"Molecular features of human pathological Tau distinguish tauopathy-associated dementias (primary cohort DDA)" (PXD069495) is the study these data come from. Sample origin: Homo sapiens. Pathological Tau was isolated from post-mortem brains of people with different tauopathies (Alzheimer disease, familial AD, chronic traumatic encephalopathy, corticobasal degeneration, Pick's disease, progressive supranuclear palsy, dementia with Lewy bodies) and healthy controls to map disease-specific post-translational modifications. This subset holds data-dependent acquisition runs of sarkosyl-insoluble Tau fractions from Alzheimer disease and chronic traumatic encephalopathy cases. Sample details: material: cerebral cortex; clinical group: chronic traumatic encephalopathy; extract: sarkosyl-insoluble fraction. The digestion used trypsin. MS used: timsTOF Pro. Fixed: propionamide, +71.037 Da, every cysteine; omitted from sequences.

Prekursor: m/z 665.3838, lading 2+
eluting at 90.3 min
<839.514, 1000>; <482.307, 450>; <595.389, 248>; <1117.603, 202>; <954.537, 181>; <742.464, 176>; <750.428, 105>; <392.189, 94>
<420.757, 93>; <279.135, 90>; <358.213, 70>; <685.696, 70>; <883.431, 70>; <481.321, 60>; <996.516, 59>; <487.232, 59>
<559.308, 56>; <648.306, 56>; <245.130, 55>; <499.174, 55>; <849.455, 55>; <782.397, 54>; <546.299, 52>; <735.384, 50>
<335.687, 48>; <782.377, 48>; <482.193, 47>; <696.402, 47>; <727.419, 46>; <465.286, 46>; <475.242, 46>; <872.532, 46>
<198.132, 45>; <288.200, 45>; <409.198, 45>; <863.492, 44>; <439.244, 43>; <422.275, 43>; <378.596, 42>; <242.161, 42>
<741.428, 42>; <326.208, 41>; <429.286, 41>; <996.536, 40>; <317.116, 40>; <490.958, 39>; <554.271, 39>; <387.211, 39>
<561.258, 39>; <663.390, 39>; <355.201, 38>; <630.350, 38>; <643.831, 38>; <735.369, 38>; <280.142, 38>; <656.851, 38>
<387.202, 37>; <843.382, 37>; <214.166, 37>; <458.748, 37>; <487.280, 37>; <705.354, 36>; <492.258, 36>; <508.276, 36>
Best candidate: VLYDPFLPPLR (prob. 99%)
PTMs: none | Monoisotopic mass: 1328.7493 Da | Precursor mass error: +2.8 ppm | Bonds covered: 7 of 10 | Source protein: Carbonic anhydrase-related protein 11 (CA11, O75493) | Location: 78-88 | Organism: Homo sapiens
Identified fragments:
245.130  int PF
288.200  y2
358.213  b3-H2O
465.286  y4-NH3
482.307  y4
559.308  y9²⁺
595.389  y5
735.369  b6
742.464  y6
839.514  y7
954.537  y8
1117.603  y9